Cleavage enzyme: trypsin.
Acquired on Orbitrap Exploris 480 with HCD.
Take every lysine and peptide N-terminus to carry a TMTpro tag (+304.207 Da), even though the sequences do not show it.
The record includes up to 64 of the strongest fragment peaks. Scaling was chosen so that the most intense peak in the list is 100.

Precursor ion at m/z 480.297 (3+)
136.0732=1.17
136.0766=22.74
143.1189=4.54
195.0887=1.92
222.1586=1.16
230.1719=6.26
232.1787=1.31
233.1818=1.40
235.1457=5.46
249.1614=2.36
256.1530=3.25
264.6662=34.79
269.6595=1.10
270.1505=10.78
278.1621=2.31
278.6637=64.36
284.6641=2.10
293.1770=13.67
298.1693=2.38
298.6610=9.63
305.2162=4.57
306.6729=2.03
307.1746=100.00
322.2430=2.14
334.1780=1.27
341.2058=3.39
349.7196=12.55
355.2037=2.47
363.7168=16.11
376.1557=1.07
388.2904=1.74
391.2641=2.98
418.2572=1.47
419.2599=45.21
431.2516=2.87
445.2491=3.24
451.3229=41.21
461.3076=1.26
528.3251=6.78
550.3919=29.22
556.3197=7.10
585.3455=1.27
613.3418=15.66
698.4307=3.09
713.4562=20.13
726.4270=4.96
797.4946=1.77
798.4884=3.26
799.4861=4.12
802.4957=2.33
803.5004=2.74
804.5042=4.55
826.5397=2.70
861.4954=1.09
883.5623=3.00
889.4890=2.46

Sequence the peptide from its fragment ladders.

The neutral mass of the precursor (m/z 480.297, 3+) is 1437.869 Da.

Stepping through the y ions from the C-terminus, beginning from water plus a proton (19.018):
y1 451.3229: +432.3051 = K(+304.21)
y2 550.3919: +99.0690 = V
y3 713.4562: +163.0643 = Y
y4 826.5397: +113.0835 = L/I
y5 883.5623: +57.0226 = G
MH+ exceeds the last y ion by 555.31, corresponding to a gap that could be H + N, after taking off the terminal +304.21

b ions in order from the N-terminus, measured from a proton (1.007):
b1 419.2599: +418.2526 = N with the terminal +304.21
b2 556.3197: +137.0598 = H
b3 613.3418: +57.0221 = G
b4 726.4270: +113.0852 = L/I
b5 889.4890: +163.0620 = Y
How far from the last b ion to MH+ minus water? 531.38 = a gap that could be K(+304.21) + V

This spectrum was matched to NHGLYVK, which has a computed mass of 1437.859 Da. These steps cannot tell L from I.

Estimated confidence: 99%
Peaks accounted for: 307.17: b3(2+) | 278.66: b2(2+) | 419.26: b1 | 451.32: y1 | 550.39: y2 | 136.08: Y immonium | 713.46: y3 | 363.72: b4(2+) | 613.34: b3 | 270.15: b2-17(2+) | 298.66: b3-17(2+) | 556.32: b2 | 528.33: a2 | 726.43: b4 | 305.22: tag ion | 445.25: b5(2+) | 698.43: a4 | 883.56: y5 | 391.26: a1 | 826.54: y4 | 355.20: b4-17(2+) | 889.49: b5 | 298.17: b3-18(2+) | 195.09: HG internal | 585.35: a3 | 334.18: GLY internal | 269.66: b2-18(2+) | 861.50: a5